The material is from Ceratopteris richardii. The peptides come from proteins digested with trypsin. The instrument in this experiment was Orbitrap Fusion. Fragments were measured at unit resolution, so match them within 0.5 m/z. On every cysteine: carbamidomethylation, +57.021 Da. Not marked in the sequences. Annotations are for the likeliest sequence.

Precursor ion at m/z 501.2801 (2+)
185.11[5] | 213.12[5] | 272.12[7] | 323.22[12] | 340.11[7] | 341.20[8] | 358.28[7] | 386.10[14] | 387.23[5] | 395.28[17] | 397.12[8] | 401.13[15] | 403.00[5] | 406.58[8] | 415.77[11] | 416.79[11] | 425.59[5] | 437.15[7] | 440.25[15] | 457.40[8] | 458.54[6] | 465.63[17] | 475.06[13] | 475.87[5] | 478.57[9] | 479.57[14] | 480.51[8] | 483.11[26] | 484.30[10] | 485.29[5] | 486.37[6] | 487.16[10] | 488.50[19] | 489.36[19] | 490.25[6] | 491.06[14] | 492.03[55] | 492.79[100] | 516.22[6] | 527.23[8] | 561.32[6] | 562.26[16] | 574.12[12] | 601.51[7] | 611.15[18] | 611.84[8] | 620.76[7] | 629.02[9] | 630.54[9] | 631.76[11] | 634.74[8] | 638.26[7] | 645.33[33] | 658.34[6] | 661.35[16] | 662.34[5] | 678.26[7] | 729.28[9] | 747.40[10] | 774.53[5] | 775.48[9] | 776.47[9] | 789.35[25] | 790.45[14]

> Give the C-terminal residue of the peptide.
R (arginine).

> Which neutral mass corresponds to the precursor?
The value is 1000.546 Da, the product of (m/z − 1.00728) and 2.

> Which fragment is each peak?
562.26  y5
661.35  y6 +V
789.35  y7 +Q
395.28  y7++
213.12  b2 +IV
341.20  b3 +Q
440.25  b4 +V
527.23  b5 +S
401.13  y3-NH3
323.22  b3-H2O
185.11  a2
492.03  p-H2O++
662.34  y6 13C
790.45  y7 13C

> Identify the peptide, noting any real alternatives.
IVQVSGGWR
Match confidence: good, 95%

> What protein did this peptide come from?
RCC1-like domain-containing protein (KP509_38G035100, A0A8T2Q3J7), residues 274 to 282.

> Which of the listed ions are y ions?
y5, y6 and y7.

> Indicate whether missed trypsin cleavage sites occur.
No site was missed.